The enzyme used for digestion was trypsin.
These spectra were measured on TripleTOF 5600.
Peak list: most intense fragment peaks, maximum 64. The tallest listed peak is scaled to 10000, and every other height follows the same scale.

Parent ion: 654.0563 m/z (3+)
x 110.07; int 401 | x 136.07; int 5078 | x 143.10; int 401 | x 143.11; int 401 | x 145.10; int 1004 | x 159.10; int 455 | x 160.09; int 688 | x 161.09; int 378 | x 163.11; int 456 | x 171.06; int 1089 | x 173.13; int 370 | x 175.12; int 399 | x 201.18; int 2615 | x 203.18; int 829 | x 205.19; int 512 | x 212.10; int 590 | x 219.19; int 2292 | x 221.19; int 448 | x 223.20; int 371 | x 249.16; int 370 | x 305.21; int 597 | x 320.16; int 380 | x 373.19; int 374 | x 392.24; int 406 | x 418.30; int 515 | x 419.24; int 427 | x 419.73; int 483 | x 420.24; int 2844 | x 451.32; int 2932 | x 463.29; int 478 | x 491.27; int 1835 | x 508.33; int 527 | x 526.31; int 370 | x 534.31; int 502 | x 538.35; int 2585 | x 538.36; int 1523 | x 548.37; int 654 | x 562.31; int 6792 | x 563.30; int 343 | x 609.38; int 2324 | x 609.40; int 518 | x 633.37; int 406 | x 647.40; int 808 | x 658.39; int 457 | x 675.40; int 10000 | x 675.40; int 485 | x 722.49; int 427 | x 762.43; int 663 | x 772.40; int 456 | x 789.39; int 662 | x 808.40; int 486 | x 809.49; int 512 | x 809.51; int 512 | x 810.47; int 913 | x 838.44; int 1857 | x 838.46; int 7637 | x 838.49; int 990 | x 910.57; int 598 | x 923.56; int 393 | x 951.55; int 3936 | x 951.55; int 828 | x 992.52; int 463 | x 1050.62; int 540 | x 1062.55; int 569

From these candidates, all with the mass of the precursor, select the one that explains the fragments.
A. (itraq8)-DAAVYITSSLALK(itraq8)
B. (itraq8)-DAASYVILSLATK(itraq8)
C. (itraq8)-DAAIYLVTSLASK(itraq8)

Selected: C, (itraq8)-DAAIYLVTSLASK(itraq8). Count of matched b and y ions: 4 for A, 4 for B and 12 for C.

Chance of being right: 99%
Labelled peaks:
* 136.07 = imm. Y
* 305.21 = tag ion
* 392.24 = a1
* 420.24 = b1
* 451.32 = y1
* 463.29 = a2
* 491.27 = b2
* 534.31 = a3
* 538.35 = y2
* 562.31 = b3
* 609.38 = y3
* 647.40 = a4
* 675.40 = b4
* 809.51 = y5
* 810.47 = a5
* 838.46 = b5
* 910.57 = y6
* 951.55 = b6
* 1050.62 = b7